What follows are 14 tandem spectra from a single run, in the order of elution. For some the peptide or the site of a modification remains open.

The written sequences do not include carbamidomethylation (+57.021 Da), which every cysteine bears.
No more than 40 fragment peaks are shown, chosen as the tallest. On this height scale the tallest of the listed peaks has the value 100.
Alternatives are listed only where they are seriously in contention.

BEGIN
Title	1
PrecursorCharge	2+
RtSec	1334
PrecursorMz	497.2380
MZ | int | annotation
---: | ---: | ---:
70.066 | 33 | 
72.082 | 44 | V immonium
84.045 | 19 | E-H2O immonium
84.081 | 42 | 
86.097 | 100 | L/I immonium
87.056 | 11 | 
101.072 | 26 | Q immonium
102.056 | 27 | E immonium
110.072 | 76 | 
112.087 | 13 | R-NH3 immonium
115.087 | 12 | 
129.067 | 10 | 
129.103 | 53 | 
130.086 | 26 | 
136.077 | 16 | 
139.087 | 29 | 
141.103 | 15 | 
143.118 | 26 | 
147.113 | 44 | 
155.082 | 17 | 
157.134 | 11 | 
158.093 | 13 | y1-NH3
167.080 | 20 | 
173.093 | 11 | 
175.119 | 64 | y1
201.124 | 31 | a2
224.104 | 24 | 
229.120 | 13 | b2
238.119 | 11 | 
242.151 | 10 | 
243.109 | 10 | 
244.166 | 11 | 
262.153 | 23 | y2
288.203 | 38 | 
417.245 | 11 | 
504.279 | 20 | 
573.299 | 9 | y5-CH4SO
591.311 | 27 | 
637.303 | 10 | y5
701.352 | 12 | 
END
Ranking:
  VEQLM(+15.99)DSR	confident
Mods: oxidation on M5 | Protein's organism: Caenorhabditis elegans | Order taken from the database: V1-E2, L4-D6

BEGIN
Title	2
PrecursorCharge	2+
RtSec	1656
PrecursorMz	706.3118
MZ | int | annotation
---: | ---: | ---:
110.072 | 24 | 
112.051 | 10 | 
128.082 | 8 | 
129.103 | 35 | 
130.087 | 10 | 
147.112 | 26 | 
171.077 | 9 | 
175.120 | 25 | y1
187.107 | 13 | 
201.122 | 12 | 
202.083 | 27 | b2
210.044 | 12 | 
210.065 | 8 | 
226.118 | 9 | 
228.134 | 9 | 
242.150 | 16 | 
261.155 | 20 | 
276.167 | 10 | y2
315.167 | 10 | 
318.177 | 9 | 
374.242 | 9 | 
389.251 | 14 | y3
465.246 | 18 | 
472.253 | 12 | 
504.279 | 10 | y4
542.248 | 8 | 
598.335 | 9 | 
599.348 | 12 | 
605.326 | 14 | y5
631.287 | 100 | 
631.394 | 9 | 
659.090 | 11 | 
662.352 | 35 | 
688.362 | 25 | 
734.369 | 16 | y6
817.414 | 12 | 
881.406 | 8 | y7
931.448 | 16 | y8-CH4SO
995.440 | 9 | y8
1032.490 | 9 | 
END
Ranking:
  SNNTNM(+15.99)ETDLTR	confident
Mods: oxidation on M6 | Protein's organism: Caenorhabditis elegans | Order taken from the database: S1-N2, N3-T4

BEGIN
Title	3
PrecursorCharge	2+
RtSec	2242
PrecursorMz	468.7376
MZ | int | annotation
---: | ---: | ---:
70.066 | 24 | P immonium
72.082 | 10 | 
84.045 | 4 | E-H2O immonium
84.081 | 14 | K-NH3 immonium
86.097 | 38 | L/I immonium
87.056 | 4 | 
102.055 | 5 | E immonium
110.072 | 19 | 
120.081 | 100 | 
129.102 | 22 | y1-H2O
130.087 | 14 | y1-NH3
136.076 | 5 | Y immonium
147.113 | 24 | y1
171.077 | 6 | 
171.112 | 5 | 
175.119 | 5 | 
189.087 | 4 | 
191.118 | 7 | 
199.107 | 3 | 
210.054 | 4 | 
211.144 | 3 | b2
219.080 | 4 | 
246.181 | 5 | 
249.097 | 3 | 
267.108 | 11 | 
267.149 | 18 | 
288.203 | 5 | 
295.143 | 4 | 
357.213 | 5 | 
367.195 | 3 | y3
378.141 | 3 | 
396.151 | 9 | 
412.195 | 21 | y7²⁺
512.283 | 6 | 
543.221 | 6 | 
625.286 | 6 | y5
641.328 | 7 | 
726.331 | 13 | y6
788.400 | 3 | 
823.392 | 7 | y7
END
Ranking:
  LPTEEGYK	confident
Mods: none | Protein's organism: Caenorhabditis elegans | Order taken from the database: G6-Y7

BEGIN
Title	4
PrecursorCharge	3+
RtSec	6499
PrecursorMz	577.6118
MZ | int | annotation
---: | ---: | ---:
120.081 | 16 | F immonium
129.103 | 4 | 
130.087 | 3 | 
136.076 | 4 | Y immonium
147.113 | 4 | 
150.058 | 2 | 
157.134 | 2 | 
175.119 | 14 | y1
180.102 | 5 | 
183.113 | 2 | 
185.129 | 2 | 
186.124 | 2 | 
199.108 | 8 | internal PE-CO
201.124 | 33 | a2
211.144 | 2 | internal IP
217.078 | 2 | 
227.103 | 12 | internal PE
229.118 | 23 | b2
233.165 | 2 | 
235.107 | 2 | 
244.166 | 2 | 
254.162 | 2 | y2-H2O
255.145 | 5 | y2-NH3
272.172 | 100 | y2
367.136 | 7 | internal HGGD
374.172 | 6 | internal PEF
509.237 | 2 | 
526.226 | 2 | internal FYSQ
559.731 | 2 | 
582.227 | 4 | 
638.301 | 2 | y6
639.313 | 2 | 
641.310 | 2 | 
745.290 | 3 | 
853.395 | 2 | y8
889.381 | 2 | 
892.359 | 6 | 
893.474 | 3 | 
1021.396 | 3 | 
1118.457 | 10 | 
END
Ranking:
  DLIPEFYSQHGGDPR	fairly confident
Mods: none | Protein's organism: Caenorhabditis elegans | Order taken from the database: D1-L2, I3-Y7, S8-Q9, H10-D13

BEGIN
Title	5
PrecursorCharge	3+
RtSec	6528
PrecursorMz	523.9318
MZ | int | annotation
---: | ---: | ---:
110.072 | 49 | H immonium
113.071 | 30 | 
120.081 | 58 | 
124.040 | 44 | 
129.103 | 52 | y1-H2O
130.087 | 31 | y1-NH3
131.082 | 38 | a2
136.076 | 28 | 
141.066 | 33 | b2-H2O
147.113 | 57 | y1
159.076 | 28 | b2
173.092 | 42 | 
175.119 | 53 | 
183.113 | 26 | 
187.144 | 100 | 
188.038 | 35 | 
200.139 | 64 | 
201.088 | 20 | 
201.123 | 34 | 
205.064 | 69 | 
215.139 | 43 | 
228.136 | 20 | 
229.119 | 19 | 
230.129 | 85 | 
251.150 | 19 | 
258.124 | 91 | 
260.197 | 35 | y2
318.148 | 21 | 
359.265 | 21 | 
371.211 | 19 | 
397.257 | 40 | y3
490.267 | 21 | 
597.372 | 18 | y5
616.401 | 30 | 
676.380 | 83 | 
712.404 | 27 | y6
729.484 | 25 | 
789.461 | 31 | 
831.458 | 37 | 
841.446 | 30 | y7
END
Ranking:
  GTNIDDIEDSIHIK	confident
Mods: none | Protein's organism: Caenorhabditis elegans | Order taken from the database: G1-T2, N3-I7, S10-I11

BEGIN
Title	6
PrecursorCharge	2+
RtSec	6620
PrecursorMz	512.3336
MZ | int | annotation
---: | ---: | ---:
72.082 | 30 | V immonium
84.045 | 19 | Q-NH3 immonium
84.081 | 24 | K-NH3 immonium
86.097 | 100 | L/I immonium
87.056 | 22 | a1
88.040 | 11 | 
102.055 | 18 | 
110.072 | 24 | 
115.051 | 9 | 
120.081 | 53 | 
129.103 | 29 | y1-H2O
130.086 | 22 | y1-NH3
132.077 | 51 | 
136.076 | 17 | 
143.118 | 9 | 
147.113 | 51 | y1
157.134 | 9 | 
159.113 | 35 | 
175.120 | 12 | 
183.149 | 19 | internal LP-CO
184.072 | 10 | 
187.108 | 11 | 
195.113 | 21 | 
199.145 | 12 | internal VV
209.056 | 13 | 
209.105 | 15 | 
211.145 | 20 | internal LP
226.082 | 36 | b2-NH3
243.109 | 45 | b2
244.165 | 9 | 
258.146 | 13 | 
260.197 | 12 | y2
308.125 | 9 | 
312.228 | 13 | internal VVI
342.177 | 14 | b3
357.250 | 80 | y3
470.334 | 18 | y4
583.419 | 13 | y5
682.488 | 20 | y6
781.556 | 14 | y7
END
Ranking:
  NQVVILPIK	confident
Mods: none | Protein's organism: Caenorhabditis elegans | Order taken from the database: N1-Q2

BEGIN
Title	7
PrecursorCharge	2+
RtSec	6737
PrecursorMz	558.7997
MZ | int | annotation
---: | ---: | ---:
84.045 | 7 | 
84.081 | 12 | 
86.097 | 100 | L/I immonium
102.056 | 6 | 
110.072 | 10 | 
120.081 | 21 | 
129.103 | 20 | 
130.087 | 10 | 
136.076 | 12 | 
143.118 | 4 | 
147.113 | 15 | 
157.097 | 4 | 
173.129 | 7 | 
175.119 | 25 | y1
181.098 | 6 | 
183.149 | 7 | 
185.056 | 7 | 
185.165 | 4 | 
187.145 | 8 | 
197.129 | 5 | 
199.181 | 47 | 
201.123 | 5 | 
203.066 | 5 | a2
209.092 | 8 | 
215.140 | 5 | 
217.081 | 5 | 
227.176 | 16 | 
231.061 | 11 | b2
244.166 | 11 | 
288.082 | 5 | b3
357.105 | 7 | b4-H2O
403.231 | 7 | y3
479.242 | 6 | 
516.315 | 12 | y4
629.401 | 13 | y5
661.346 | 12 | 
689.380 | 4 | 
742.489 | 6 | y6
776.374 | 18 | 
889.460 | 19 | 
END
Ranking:
  DDGSLLIIDR	confident
Mods: none | Protein's organism: Caenorhabditis elegans | Order taken from the database: I8-D9

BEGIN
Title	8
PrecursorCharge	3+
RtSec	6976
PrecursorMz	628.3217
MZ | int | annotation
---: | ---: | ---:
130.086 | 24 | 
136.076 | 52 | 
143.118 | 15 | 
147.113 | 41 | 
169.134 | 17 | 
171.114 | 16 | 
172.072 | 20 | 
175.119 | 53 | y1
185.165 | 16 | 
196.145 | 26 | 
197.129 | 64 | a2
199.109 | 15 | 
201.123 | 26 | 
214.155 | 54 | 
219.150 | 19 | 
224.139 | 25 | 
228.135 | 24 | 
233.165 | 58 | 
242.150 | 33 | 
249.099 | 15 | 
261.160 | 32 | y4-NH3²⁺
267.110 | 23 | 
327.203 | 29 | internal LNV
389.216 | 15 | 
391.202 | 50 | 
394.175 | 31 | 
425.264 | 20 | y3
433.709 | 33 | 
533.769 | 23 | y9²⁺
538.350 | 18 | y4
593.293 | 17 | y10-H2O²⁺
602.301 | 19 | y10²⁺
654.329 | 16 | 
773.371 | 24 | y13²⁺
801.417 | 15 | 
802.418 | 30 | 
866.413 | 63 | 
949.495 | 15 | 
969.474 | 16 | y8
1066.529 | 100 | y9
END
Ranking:
  (-17.03)-QLLNVEHPNSDDILHR	fairly confident
Mods: cyclisation to pyroglutamate on the N-terminus | Protein's organism: Caenorhabditis elegans | Order taken from the database: Q1-L3, N4-E6, N9-D12, L14-H15

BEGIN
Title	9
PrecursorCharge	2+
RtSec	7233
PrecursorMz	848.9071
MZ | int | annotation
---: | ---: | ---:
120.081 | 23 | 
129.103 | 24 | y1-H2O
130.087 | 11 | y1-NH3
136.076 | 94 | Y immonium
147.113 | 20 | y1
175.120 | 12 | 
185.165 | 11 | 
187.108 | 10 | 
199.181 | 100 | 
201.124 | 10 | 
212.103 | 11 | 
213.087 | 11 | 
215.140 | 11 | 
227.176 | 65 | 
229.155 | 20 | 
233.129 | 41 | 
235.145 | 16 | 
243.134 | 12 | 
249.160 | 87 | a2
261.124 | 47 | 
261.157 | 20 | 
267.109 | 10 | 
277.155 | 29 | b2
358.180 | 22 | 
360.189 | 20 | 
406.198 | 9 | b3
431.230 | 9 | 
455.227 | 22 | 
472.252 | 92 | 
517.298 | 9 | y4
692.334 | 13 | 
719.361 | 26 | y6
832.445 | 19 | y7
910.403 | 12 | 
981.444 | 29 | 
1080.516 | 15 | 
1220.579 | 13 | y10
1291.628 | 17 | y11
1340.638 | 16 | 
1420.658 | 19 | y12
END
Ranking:
  YIEADCLLSDQELK	confident
Mods: only the fixed ones | Protein's organism: Caenorhabditis elegans | Order taken from the database: Y1-I2, D5-L7, S9-D10, Q11-L13

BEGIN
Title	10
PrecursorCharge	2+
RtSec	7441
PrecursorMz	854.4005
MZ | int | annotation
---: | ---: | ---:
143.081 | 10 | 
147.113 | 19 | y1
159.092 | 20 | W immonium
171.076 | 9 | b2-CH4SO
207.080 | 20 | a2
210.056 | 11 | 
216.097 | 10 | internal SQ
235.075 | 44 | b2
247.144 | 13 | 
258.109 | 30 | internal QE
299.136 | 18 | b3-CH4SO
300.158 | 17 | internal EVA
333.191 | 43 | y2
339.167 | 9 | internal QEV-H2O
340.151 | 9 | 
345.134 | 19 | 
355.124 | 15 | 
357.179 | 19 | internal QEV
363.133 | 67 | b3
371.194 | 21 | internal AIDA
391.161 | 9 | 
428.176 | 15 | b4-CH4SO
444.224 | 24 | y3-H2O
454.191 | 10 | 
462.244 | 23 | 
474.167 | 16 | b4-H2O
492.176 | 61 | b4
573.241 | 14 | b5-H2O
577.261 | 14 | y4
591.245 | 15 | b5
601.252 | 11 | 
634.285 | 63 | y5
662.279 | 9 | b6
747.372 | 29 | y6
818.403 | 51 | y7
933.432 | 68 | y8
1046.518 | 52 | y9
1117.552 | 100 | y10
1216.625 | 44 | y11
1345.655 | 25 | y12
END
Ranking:
  M(+15.99)SQEVAIDALGDEWK	confident
Mods: oxidation on M1 | Protein's organism: Caenorhabditis elegans | Order taken from the database: M1-S2, D12-E13

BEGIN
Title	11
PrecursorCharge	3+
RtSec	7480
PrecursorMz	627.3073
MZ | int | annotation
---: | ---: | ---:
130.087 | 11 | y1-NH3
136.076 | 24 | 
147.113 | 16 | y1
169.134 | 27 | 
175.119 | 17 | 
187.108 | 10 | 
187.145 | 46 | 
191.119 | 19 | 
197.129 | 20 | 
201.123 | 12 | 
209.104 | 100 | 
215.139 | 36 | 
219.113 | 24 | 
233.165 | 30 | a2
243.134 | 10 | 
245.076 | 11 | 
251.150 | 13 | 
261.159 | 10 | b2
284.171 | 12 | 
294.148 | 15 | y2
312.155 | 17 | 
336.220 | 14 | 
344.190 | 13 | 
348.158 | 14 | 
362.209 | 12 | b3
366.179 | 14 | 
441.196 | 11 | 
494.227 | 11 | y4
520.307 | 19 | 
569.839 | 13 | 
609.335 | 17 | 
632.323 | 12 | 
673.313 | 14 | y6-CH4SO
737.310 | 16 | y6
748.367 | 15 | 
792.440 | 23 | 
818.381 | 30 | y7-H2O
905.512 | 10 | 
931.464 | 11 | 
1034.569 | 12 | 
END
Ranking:
  FITLEPVDEVNEAEM(+15.99)K	fairly confident
Mods: oxidation on M15 | Protein's organism: Caenorhabditis elegans | Order taken from the database: F1-I2, L4-V10, N11-E12, A13-E14

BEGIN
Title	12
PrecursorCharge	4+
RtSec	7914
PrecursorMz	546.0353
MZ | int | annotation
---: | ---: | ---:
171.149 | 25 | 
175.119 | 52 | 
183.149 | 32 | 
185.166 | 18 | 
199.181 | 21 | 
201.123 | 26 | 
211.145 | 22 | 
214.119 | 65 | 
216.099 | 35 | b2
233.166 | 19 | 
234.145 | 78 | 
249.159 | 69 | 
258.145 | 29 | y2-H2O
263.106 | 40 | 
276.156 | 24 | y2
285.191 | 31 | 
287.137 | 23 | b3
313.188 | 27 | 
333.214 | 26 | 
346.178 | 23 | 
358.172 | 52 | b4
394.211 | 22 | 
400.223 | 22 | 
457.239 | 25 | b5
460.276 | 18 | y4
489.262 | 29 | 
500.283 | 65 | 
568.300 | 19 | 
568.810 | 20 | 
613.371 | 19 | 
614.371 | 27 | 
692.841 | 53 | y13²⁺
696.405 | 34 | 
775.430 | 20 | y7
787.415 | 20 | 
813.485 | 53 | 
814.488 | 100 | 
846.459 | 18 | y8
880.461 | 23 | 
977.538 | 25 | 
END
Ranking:
  NTAAVQVLSDAQHASEVALEK	fairly confident
Mods: none | Protein's organism: Caenorhabditis elegans | Order taken from the database: N1-T2, Q6-L8, S9-H13, S15-V17, A18-L19, E20-K21

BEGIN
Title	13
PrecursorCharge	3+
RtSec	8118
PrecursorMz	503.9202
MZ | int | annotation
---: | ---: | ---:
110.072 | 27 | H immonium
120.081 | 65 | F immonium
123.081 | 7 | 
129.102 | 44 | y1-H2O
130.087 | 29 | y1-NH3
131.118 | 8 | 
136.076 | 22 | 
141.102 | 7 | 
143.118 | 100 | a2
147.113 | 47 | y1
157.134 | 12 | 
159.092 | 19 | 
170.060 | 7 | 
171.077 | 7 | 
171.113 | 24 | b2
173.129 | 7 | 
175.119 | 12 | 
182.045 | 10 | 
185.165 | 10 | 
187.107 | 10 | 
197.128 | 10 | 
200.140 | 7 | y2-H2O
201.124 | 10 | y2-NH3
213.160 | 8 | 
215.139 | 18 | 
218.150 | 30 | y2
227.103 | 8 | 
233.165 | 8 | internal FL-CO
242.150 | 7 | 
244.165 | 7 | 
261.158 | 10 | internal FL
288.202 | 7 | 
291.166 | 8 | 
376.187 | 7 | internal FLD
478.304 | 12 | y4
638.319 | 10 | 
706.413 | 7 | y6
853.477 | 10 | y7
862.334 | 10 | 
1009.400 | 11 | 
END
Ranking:
  AVDM(+15.99)SHFLDFLAK	confident
Mods: oxidation on M4 | Protein's organism: Caenorhabditis elegans | Order taken from the database: A1-V2, D3-H6, L8-D9, F10-L11

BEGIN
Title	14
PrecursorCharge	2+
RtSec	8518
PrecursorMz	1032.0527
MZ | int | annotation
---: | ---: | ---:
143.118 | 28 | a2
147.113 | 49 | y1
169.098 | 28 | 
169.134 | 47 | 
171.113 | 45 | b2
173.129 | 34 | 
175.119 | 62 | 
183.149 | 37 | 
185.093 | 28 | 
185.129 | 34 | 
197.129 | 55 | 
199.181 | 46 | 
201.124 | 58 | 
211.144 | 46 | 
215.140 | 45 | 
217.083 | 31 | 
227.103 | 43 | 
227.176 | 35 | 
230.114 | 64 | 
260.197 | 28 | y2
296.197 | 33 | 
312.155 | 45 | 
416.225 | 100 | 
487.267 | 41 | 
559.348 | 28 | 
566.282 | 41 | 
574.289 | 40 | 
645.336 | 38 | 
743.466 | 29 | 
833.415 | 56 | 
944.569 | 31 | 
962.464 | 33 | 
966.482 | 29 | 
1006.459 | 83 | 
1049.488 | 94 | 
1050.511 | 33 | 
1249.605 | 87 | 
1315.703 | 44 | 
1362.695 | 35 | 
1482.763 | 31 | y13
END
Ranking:
  VADPVVTFNETVIETSTLK	tentative

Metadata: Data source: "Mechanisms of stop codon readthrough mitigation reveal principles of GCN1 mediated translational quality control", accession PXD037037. The study's record names Caenorhabditis elegans and Homo sapiens. Proteins were cut into peptides with trypsin. Which instrument and fragmentation? Q Exactive HF and HCD.